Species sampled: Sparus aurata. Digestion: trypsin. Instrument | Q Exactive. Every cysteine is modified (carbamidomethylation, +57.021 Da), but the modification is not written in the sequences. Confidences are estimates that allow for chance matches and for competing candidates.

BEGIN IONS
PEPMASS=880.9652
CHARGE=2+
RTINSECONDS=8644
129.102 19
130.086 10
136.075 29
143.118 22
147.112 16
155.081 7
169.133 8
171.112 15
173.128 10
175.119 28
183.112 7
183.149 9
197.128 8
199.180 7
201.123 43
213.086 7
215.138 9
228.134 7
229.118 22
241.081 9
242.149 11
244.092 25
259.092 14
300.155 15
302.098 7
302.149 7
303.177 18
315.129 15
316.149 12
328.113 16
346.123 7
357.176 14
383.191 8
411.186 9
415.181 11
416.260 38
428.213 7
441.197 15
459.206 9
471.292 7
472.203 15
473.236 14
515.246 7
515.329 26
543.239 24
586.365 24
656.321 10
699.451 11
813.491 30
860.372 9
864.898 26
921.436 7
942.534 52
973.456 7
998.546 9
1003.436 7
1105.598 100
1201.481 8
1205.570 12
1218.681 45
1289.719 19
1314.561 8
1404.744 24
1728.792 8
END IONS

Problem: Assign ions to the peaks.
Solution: imm Y (136.075), int AV-CO (143.118), int AV (171.112), y1 (175.119), a2 (201.123), int NL (228.134), b2 (229.118), int LQ (242.149), int QD (244.092), int DAL (300.155), y2 (303.177), int QDA (315.129), b3 (357.176), y3 (416.260), int LQDA (428.213), b4 (472.203), a5 (515.246), y4 (515.329), b5 (543.239), y5 (586.365), b6 (656.321), y6 (699.451), y7 (813.491), y8 (942.534), y9 (1105.598), y10 (1218.681), y11 (1289.719), y12 (1404.744)

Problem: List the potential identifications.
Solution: DLQDALYENLAVIQR
Estimated confidence: 0.99

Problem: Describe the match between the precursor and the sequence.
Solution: Since the calculated m/z is 880.9625, the error works out to +3.1 ppm.

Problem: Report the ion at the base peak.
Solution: m/z 1105.598, ion y9, the last 9 residues (YENLAVIQR), charge 1+.